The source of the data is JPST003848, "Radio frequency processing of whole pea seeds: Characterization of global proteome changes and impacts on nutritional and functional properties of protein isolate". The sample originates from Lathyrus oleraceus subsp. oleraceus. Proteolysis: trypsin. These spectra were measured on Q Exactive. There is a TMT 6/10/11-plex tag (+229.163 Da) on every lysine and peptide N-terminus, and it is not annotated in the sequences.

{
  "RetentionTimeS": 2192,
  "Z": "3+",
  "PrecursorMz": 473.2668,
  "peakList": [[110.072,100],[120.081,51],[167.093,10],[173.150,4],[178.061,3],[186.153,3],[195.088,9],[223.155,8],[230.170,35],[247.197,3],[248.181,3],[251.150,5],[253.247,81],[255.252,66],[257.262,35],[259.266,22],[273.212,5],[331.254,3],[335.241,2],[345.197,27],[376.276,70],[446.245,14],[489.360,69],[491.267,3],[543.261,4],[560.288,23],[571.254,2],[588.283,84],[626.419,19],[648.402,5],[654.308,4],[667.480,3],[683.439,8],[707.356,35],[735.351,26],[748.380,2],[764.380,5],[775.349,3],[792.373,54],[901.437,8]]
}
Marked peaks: {"376.276": "y1 +K", "489.360": "y2 +L", "626.419": "y3 +H", "683.439": "y4 +G", "345.197": "b1 +D", "588.283": "b3 +EN", "735.351": "b4 +F", "792.373": "b5 +G", "571.254": "b3-NH3", "775.349": "b5-NH3", "446.245": "a2", "560.288": "a3", "707.356": "a4", "764.380": "a5", "167.093": "internal-GH-CO", "195.088": "internal-GH", "223.155": "internal-HL-CO", "251.150": "internal-HL", "110.072": "imm(H)", "120.081": "imm(F)", "230.170": "tag ion"}
Top hit: DENFGHLK
How sure: near certain
Elemental formula: C58[13C]8H102N14[15N]2O18
Theoretical neutral mass: 1416.7767 Da
Error: +1.3 ppm
Bonds covered: 6 of 7
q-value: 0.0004
Residues the ladder does not order: E2-N3